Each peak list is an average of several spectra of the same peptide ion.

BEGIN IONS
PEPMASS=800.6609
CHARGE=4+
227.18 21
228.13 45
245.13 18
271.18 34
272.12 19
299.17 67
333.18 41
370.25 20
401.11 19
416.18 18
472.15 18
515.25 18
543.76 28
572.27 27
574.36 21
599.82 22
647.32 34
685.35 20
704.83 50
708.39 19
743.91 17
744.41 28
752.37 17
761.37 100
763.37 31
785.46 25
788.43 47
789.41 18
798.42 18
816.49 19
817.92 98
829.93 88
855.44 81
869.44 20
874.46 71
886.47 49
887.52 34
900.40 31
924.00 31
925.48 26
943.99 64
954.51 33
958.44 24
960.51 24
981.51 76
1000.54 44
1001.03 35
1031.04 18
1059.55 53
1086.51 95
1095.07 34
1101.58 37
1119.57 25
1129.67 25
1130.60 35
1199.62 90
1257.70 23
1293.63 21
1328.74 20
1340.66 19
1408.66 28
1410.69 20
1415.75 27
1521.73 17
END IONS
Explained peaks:
  333.18 y(3)+
  574.36 y(5)+
  816.49 y(7)+
  887.52 y(8)+
  1257.70 y(11)+
  1328.74 y(12)+
  708.39 y(13)++
  743.91 y(14)++
  829.93 y(16)++
  886.47 y(17)++
  943.99 y(18)++
  1000.54 y(19)++
  416.18 b(4)+
  515.25 b(5)+
  958.44 b(9)+
  1410.69 b(13)-H2O+
  744.41 y(14)++ 13C
  1001.03 y(19)++ 13C
Top candidate: SVNDVKADEQ[+0.9840]ILDIGDASAQELAEILKN[+0.9840]AK 0.50 / SVN[+0.9840]DVKADEQILDIGDASAQELAEILKN[+0.9840]AK 0.45
The peaks do not settle the modification site.
From protein: Phosphoglycerate kinase (pgk, P0A799)
Location: 273-302
Organism: Escherichia coli

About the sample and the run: The biological source of the sample is Escherichia coli. Fragmented by HCD.